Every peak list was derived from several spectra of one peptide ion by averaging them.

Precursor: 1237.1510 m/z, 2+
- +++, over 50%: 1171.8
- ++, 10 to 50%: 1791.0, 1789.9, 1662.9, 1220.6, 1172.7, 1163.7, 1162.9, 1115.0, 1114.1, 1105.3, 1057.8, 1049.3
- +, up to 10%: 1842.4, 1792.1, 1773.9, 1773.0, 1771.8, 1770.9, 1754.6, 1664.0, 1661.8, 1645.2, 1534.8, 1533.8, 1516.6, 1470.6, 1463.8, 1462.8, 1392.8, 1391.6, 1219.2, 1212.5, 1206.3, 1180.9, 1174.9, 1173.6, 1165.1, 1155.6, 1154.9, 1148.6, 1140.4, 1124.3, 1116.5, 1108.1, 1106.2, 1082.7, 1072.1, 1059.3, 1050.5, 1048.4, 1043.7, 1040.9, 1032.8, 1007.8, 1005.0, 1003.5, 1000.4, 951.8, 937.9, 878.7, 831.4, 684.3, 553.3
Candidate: KLKVYAGNEHNHAAQQPQVLDI, 99%
Modified residues: none
Intensity explained: 52%
Cleavages seen: 12 of 21
Residues whose order the peaks leave open: K1-L2, K3-A6, G7-E9, N11-H12, P17-V19
Peak labels:
* 684.3 = y6
* 1003.5 = b9
* 1057.8 = b19 2+
* 1082.7 = y10
* 1105.3 = b20-H2O 2+
* 1114.1 = b20 2+
* 1116.5 = y20 2+
* 1140.4 = b10
* 1171.8 = b21 2+
* 1391.6 = b12
* 1462.8 = b13
* 1463.8 = b13 isotope
* 1470.6 = y13
* 1516.6 = b14-NH3
* 1533.8 = b14
* 1534.8 = b14 isotope
* 1661.8 = b15
* 1770.9 = y16
* 1771.8 = b16-H2O
* 1773.0 = b16-NH3
* 1773.9 = b16-NH3 isotope
* 1789.9 = b16
* 1791.0 = b16 isotope

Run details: The sample comes from Escherichia coli. For these spectra the fragmentation method was CID. Fragment masses are of low resolution, good to about 0.5 m/z.